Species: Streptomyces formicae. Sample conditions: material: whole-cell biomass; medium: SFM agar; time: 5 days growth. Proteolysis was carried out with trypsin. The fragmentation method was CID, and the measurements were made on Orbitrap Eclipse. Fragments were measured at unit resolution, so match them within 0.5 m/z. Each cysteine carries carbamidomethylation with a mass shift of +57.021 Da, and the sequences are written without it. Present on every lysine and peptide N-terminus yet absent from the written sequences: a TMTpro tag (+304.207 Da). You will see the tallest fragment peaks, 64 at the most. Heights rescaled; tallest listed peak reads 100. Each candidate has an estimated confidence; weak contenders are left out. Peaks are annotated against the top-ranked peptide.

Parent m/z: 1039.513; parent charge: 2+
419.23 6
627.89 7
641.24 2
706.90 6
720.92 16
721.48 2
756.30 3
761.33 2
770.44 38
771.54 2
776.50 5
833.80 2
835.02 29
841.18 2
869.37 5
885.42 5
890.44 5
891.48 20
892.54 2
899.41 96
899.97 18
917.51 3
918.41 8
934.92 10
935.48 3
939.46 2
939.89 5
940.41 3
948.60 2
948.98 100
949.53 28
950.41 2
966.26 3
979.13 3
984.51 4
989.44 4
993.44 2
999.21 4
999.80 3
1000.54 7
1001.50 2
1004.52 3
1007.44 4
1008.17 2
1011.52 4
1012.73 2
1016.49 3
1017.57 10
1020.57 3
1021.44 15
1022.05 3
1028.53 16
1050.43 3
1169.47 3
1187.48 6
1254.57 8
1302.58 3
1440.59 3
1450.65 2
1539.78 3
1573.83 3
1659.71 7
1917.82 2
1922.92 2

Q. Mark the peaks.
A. 419.23 (b1+); 720.92 (b9++); 770.44 (b10++); 776.50 (b4+); 835.02 (b11++); 891.48 (b5+); 892.54 (b5+ isotope); 899.41 (b12++); 935.48 (y7-H2O+); 948.98 (b13++); 1000.54 (a6+); 1011.52 (b6-NH3+); 1028.53 (b6+); 1050.43 (y8+); 1169.47 (y9-H2O+); 1187.48 (y9+); 1254.57 (b8+); 1302.58 (y10+); 1440.59 (b9+); 1539.78 (b10+); 1659.71 (y13+)

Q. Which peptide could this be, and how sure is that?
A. NPFIDHPEWVEEVY (99%)

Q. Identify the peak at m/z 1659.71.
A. The ion observed at m/z 1659.71 is y13+. It represents the last 13 residues (PFIDHPEWVEEVY), charge 1+.

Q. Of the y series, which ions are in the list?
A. y8, y9, y10 and y13.

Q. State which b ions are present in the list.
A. b1, b4, b5, b6, b8, b9, b10, b11, b12 and b13.